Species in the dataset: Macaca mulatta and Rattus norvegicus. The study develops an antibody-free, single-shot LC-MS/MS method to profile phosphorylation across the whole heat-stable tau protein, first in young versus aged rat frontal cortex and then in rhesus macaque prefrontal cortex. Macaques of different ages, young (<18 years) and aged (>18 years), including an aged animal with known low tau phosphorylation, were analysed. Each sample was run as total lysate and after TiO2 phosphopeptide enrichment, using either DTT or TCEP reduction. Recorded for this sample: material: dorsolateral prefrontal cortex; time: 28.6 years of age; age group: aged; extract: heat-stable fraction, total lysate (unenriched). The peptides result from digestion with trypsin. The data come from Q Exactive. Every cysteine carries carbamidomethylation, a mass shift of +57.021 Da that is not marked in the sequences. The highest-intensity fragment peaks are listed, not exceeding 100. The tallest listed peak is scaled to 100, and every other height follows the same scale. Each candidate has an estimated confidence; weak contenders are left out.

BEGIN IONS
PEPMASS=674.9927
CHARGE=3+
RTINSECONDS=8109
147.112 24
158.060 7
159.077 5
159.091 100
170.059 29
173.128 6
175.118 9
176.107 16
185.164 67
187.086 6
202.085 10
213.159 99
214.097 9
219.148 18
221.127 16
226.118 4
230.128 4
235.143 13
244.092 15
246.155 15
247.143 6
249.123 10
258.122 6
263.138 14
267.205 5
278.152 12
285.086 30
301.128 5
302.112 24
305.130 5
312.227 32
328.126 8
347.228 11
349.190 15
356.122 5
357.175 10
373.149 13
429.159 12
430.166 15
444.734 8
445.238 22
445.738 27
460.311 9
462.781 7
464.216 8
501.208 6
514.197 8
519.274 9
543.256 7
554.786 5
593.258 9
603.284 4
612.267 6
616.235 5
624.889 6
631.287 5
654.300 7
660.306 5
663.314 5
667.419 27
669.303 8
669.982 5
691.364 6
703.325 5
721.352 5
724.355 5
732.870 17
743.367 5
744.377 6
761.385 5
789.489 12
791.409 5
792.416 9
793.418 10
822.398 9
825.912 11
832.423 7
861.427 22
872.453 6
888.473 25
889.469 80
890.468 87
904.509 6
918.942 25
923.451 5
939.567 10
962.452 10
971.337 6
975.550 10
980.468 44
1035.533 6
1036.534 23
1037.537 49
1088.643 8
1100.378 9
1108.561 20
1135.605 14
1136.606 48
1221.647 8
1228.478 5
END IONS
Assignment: WDAWNELKGTTKEDAMK (prob. 0.99)
Theoretical neutral mass: 2021.9517 Da
Mass error: +2.3 ppm
Share of listed intensity explained: 26%
Labelled peaks:
147.11,y1
159.09,W immonium
278.15,y2
302.11,b2
349.19,y3
357.18,int. NEL
373.15,b3
464.22,y4
501.21,int. AWNE
543.26,int. WNEL
554.79,y10^2
593.26,y5
721.35,y6
724.36,y13-17^2
732.87,y13^2
822.40,y7
825.91,y14^2
861.43,y15^2
918.94,y16^2
923.45,y8
962.45,y9-18
980.47,y9
1108.56,y10
1221.65,y11
Probable second peptide in the scan: LVVFPTDDISLK, 2+, precursor 673.88. Ions: b2 213.16, b3 312.23, y3 347.23, y4 460.31, y7 791.41, y9 1035.53